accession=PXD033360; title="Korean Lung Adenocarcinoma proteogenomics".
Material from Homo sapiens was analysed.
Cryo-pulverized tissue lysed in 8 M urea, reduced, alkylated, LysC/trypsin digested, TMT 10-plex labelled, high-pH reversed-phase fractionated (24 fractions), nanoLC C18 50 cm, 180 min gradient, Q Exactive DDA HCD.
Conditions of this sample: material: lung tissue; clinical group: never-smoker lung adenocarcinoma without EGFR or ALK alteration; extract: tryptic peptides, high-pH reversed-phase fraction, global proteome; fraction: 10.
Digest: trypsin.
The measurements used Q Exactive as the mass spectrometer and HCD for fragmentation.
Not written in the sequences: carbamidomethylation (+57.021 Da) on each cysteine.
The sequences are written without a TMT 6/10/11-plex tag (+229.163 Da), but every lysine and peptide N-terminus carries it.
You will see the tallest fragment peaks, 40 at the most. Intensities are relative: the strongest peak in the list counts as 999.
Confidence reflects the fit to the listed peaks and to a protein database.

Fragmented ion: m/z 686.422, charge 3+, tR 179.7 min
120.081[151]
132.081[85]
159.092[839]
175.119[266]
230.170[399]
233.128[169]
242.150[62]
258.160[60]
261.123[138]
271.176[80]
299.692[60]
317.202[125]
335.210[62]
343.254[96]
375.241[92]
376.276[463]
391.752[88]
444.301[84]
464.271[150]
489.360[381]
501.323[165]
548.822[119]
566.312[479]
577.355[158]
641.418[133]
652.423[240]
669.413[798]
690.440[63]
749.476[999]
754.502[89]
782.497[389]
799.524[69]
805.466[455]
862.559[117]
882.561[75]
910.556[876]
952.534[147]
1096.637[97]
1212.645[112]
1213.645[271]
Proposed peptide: LTGPALQWVIPYIK (99%)
Modified residues: only the fixed ones | Share of listed intensity explained: 69% | Backbone bonds with an ion: 12 of 13 | Observed mass: 2056.244 Da
Matched peaks:
| m/z | ion |
|---|---|
| 749.476 | y4 |
| 910.556 | b7 |
| 159.092 | imm W |
| 669.413 | b5 |
| 376.276 | y1 |
| 230.170 | intact tag |
| 782.497 | b6 |
| 489.360 | y2 |
| 652.423 | y3 |
| 233.128 | internal-PY-CO |
| 501.323 | b3 |
| 261.123 | internal-PY |
| 641.418 | a5 |
| 862.559 | y5 |
| 1096.637 | b8 |
| 343.254 | b1 |
| 375.241 | y4++ |
| 754.502 | a6 |
| 444.301 | b2 |
| 882.561 | a7 |
| 242.150 | internal-LQ |
Likely interfering peptide: SFLLDFMLR, 2+, precursor 685.89. Ions: y1 175.119, b2 464.271, y4 566.312, b3 577.355, b4 690.440, b5 805.466, b6 952.534